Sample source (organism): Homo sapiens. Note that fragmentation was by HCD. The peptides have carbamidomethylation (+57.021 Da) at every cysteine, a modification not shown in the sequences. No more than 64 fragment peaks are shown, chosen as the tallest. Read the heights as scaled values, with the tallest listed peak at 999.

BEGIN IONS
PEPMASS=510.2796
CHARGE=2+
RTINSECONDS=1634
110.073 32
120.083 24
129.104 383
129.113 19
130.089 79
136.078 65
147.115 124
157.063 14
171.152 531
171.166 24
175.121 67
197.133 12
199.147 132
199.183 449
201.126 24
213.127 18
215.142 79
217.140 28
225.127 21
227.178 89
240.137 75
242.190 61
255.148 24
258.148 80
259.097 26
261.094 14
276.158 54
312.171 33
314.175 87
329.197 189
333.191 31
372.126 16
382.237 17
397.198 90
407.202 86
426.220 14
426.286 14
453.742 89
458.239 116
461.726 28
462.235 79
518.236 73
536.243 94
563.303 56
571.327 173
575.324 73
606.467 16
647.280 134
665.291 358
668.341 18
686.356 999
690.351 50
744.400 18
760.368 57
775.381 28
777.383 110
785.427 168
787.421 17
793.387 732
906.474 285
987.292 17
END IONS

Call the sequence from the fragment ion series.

Precursor m/z = 510.2796, charge = 2+, neutral mass = 1018.545 Da.

y series, C-terminal end first, starting from the mass of water plus a proton (19.018):
y1 147.115: +128.097 = K
y2 276.158: +129.043 = E
y3 407.202: +131.044 = M
y4 536.243: +129.041 = E
y5 665.291: +129.048 = E
y6 793.387: +128.096 = K
y7 906.474: +113.087 = L/I
Last y ion to MH+: 113.08 = L/I

The spectrum matches ILKEEMEK, whose calculated mass is 1018.537 Da. Note that the steps do not separate L from I.

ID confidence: almost certain, 99%
Fragment assignments: 129.10 is y1-H2O, 130.09 is y1-NH3, 147.12 is y1, 199.18 is a2, 227.18 is b2, 242.19 is internal-LK, 258.15 is y2-H2O, 259.10 is internal-EE, 261.09 is internal-EM, 276.16 is y2, 397.20 is y6++, 407.20 is y3, 453.74 is y7++, 518.24 is y4-H2O, 536.24 is y4, 647.28 is y5-H2O, 665.29 is y5, 775.38 is y6-H2O, 793.39 is y6, 906.47 is y7